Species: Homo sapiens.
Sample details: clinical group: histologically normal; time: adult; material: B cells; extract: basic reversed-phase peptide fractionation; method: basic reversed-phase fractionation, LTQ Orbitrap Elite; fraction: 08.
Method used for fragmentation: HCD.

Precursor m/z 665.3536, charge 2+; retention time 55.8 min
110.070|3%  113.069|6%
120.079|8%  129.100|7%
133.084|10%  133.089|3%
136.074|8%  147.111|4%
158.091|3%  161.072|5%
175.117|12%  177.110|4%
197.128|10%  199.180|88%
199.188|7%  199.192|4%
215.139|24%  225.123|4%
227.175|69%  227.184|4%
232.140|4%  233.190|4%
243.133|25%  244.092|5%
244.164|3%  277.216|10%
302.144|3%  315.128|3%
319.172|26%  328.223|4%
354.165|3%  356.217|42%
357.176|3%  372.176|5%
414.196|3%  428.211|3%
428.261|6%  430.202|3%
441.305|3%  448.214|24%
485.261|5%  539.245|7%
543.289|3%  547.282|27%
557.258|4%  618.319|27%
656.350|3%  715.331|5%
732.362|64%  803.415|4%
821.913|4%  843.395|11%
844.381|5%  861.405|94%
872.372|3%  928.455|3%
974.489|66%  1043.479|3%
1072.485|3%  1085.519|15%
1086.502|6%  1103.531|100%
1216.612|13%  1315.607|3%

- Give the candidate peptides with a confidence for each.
  LLEIENAVESGR
Probability correct: 0.99
Other contenders: nothing close

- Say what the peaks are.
  1103.53 y10, 861.41 y8, 199.18 a2, 227.18 b2, 974.49 y9, 732.36 y7, 356.22 b3, 618.32 y6, 547.28 y5, 319.17 y3, 243.13 internal LE, 448.21 y4, 215.14 internal LE-CO, 1085.52 y10-H2O, 1216.61 y11, 175.12 y1, 843.40 y8-H2O, 1086.50 y10-NH3, 844.38 y8-NH3, 485.26 internal LEIE, 372.18 internal EIE, 715.33 y7-NH3, 244.09 internal EN, 328.22 a3, 225.12 internal LE-H2O, 232.14 y2, 414.20 internal ENAV, 428.21 internal IENA, 430.20 y4-H2O, 315.13 internal ENA, 158.09 y1-NH3, 357.18 internal IEN, 656.35 precursor-H2O++, 302.14 y3-NH3, 354.17 internal EIE-H2O

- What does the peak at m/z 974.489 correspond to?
  Identity of m/z 974.489: y9 - the last 9 residues (IENAVESGR), charge 1+.